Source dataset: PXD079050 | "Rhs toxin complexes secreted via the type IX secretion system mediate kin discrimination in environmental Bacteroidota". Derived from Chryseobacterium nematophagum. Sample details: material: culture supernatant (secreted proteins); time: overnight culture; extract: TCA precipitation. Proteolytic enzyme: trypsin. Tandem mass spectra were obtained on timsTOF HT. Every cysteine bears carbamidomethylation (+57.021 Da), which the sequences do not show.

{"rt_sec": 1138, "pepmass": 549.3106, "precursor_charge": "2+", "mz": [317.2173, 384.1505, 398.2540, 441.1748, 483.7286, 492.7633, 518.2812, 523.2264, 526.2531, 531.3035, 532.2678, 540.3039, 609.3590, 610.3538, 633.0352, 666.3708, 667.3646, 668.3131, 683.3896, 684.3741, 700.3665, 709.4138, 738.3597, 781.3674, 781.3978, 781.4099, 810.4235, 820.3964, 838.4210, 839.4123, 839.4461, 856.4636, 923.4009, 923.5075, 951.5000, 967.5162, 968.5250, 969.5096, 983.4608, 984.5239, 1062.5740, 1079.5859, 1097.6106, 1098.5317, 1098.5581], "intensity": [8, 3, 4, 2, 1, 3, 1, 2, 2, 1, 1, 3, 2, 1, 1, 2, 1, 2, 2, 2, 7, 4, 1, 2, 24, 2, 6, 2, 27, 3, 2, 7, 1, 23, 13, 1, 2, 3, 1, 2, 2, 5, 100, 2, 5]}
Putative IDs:
- IQRPNGDGLK (secure, 99%)
Calculated mass: 1096.5989 Da
Matched intensity: 81%
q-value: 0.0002
Precursor neutral mass: 1096.607 Da
Residues the ladder does not order: P4-G6
Interpreted peaks: 317.2173: y3 | 384.1505: int PNGD | 398.2540: b3 | 441.1748: int PNGDG | 492.7633: y9^2+ | 540.3039: p-H2O^2+ | 666.3708: b6 | 700.3665: y7 | 781.3978: b7 | 810.4235: a8 | 820.3964: b8-H2O | 838.4210: b8 | 839.4461: y8-NH3 | 856.4636: y8 | 923.5075: a9 | 951.5000: b9 | 984.5239: y9 | 1097.6106: p